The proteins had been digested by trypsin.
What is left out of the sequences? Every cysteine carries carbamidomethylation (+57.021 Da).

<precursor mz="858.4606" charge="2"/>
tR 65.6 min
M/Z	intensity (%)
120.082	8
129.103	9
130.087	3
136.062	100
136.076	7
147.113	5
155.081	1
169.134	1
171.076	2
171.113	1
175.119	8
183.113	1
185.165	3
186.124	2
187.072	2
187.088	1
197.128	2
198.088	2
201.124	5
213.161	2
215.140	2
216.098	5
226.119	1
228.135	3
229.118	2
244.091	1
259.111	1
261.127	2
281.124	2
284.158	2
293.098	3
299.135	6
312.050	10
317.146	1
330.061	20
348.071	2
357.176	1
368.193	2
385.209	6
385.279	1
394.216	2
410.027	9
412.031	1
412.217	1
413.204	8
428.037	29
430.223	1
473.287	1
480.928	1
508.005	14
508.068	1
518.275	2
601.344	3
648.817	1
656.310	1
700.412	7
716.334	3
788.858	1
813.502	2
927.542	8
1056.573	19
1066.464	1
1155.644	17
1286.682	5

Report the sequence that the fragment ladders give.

Neutral precursor mass: 1714.907 Da, from m/z 858.4606 at charge 2+.

The y ladder begins at 19.018 (water plus a proton) and is read from the C-terminus:
y1 175.119: +156.101 = R
y ion 473.287: +298.168 = unidentified residues
y ion 601.344: +128.057 = Q
y ion 700.412: +99.068 = V
y ion 813.502: +113.090 = L/I
y ion 927.542: +114.040 = N
y ion 1056.573: +129.031 = E
y ion 1155.644: +99.071 = V
y ion 1286.682: +131.038 = M
Gap from the last y ion to MH+: 429.23 = unidentified residues

b series, N-terminal end first, starting from the mass of a proton (1.007):
b2 216.098: +215.091 = a gap, perhaps N + T, or Q + S
b3 317.146: +101.048 = T
b4 430.223: +113.077 = L/I

What the steps support is <gap 215.091>TLMVENLVQ<gap 298.168>R; they leave the rest open. Any L could be I.

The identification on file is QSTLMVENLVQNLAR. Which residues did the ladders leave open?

Gap 215.091 -> QS (215.091)
Gap 298.168 -> NLA (298.164)
The peptide's calculated mass is 1714.904 Da.

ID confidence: secure
Fragment annotation:
1056.573,y9
1155.644,y10
175.119,y1
413.204,b4-NH3
927.542,y8
700.412,y6
299.135,b3-H2O
216.098,b2
1286.682,y11
601.344,y5
813.502,y7
198.088,b2-H2O
412.217,b4-H2O
317.146,b3
430.223,b4
473.287,y4
357.176,ENL internal